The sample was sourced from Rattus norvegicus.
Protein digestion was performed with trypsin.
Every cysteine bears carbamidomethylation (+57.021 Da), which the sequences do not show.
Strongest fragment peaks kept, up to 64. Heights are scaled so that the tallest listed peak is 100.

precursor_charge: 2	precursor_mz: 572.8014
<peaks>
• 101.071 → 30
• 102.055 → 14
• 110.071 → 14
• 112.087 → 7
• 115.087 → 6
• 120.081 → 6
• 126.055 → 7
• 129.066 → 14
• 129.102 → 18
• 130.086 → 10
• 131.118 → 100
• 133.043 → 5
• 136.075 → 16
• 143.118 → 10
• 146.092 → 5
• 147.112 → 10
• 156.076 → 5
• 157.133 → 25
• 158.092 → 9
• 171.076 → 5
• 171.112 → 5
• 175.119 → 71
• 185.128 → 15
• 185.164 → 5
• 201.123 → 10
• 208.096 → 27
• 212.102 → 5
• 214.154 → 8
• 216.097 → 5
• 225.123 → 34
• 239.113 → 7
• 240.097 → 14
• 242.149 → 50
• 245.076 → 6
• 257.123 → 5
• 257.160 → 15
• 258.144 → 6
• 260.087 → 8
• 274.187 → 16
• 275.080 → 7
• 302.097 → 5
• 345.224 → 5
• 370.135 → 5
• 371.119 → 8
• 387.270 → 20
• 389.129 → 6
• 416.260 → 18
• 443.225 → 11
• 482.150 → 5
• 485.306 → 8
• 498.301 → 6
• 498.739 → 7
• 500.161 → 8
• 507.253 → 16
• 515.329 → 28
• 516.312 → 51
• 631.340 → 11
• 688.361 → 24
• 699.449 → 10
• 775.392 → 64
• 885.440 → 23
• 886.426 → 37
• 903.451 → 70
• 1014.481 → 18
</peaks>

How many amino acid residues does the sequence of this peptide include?
The peptide has 10 residues.

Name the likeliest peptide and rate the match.
  LQQSGDELVR: 0.99

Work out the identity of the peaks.
- 175.119: y1 +R
- 274.187: y2 +V
- 387.270: y3 +L
- 516.312: y4 +E
- 631.340: y5 +D
- 688.361: y6 +G
- 775.392: y7 +S
- 903.451: y8 +Q
- 242.149: b2 +LQ
- 158.092: y1-NH3
- 257.160: y2-NH3
- 498.301: y4-H2O
- 885.440: y8-H2O
- 886.426: y8-NH3
- 443.225: y8-H2O++
- 1014.481: y9-NH3
- 507.253: y9-H2O++
- 225.123: b2-NH3
- 214.154: a2
- 216.097: internal QS
- 245.076: internal DE
- 257.123: internal QQ
- 260.087: internal SGD
- 302.097: internal GDE
- 389.129: internal SGDE
- 101.071: Q immonium
- 102.055: E immonium
- 112.087: R-NH3 immonium

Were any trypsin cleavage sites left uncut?
Zero missed sites.

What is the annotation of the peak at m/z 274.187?
That's y2 at m/z 274.187, in other words the last 2 residues (VR), charge 1+.

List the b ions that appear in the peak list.
b2.